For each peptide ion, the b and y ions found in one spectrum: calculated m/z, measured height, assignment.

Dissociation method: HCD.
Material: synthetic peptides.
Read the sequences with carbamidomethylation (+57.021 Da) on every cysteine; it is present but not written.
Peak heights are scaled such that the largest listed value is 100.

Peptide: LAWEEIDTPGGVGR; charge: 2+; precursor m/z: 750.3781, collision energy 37
175.12 12 y1
185.13 11 b2
232.14 10 y2
371.21 10 b3
388.23 3 y4
445.25 7 y5
500.25 10 b4
542.30 75 y6
629.29 5 b5
643.35 100 y7
758.38 68 y8
871.46 46 y9
1000.51 60 y10
1112.53 3 b10
1129.55 43 y11
1315.63 10 y12
1386.66 3 y13

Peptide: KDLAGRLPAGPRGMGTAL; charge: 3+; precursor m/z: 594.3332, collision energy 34
132.10 62 y1
203.14 25 y2
243.14 2 b5^2
244.13 11 b2
321.19 3 b6^2
357.21 6 b3
377.73 1 b7^2
514.27 2 y11^2
616.86 1 b12^2
641.37 2 b6
645.38 2 b13^2
677.37 13 y14^2
705.37 1 y7
710.90 1 b14^2
712.89 39 y15^2
739.41 9 b15^2
769.44 66 y16^2
789.93 19 b16^2
825.45 23 b17^2
826.95 100 y17^2
859.45 4 y9
930.48 2 y10
1027.54 8 y11
1140.62 2 y12

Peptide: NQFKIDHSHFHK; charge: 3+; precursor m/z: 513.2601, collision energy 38
147.11 70 y1
243.11 84 b2
284.17 100 y2
284.65 6 y4^2
328.17 14 y5^2
390.18 24 b3
396.70 34 y6^2
431.24 48 y3
454.21 21 y7^2
510.75 40 y8^2
518.27 2 b4
554.27 5 b9^2
568.30 34 y4
574.80 43 y9^2
627.80 2 b10^2
648.34 49 y10^2
655.33 58 y5
696.33 2 b11^2
746.38 9 b6
792.39 35 y6
883.44 6 b7
907.42 38 y7
970.47 4 b8
1020.50 32 y8
1107.53 2 b9
1148.60 3 y9
1254.60 3 b10

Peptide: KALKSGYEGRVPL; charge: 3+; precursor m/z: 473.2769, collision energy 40
200.14 5 b2
229.15 83 y2
328.22 5 y3
441.32 5 b4
484.32 5 y4
541.35 95 y5
545.80 18 b10^2
553.30 33 y10^2
609.85 3 y11^2
645.36 5 y12^2
670.39 75 y6
833.45 18 y7
890.47 43 y8
977.51 100 y9
1105.60 12 y10